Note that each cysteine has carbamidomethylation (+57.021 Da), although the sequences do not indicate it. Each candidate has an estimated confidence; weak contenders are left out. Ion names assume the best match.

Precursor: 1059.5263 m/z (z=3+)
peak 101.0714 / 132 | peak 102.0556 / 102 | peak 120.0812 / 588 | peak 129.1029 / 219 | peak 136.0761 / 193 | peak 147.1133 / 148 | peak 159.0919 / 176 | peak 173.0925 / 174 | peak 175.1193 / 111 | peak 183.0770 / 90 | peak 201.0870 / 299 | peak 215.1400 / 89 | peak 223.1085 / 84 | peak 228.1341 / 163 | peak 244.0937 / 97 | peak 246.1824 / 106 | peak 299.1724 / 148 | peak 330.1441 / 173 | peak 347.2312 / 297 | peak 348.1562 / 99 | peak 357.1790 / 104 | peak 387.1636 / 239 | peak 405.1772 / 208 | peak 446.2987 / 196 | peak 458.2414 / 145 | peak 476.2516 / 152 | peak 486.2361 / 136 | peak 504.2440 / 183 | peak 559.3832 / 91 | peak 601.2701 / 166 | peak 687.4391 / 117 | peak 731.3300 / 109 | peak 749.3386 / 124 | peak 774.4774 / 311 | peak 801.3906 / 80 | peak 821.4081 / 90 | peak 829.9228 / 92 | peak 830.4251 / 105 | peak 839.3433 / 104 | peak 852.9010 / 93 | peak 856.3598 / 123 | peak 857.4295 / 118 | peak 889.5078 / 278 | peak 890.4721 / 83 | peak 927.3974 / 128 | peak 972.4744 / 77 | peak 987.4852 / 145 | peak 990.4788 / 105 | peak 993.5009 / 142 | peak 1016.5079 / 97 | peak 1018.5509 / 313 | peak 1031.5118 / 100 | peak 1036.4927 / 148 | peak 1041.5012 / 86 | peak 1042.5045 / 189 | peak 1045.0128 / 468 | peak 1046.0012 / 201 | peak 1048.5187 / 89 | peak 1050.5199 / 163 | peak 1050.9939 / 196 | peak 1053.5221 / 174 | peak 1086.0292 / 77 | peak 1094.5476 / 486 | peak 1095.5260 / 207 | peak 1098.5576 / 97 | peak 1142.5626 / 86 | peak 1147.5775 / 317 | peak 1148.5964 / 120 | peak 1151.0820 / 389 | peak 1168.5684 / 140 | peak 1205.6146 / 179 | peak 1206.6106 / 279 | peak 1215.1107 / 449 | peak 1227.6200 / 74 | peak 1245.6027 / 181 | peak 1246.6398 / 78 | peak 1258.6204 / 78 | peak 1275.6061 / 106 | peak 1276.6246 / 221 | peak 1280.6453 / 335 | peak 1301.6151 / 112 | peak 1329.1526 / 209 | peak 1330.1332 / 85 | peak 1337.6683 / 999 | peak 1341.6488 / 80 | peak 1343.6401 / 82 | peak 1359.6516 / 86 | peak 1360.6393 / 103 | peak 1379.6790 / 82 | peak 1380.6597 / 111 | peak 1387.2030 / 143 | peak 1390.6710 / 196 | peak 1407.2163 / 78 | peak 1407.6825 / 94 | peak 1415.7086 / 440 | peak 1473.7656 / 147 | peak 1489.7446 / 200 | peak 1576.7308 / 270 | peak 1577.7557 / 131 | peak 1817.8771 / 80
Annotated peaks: {"y1 +K": 147.11, "y2 +V": 246.18, "y3 +T": 347.23, "y4 +V": 446.30, "y5 +I": 559.38, "y7 +GA": 687.44, "y8 +S": 774.48, "y9 +D": 889.51, "y10 +E": 1018.55, "y11 +E": 1147.58, "y12 +E": 1276.62, "y13 +N": 1390.67, "y15 +GE": 1576.73, "y16 2+ +Q": 852.90, "y17 +L": 1817.88, "y28 3+": 1016.51, "b2 +EA": 201.09, "b3 +F": 348.16, "b4 +G": 405.18, "b5 +V": 504.24, "b7 +NM": 749.34, "b9 +QI": 990.48, "y1-H2O": 129.10, "y4-NH3 2+": 215.14, "y12-H2O": 1258.62, "y22-H2O 2+": 1205.61, "b2-H2O": 183.08, "b3-H2O": 330.14, "b4-H2O": 387.16, "b5-H2O": 486.24, "b6-NH3": 601.27, "b7-H2O": 731.33, "b9-H2O": 972.47, "b11-H2O": 1227.62, "b12-H2O": 1341.65, "a1": 102.06, "a2": 173.09, "a5": 476.25, "precursor-H2O 3+": 1053.52, "int LQG": 299.17, "immonium Q": 101.07, "immonium F": 120.08}
Match: EAFGVNMQIVRNLQGENEEEDSGAIVTVK (prob. 99%)
Modified residues: none
Elemental formula: C134H218N38O49S
Calculated mass: 3175.5456 Da
Precursor error: +3.6 ppm
Backbone bonds with an ion: 22 of 28
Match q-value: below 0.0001
Observed mass: 3175.557 Da

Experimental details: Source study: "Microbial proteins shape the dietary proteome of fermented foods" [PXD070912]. Experimental condition: material: tempeh; extract: SDS lysate, S-Trap tryptic peptides. Enzyme used for proteolysis: trypsin. Instrument: Orbitrap Exploris 480 (fragmentation by HCD).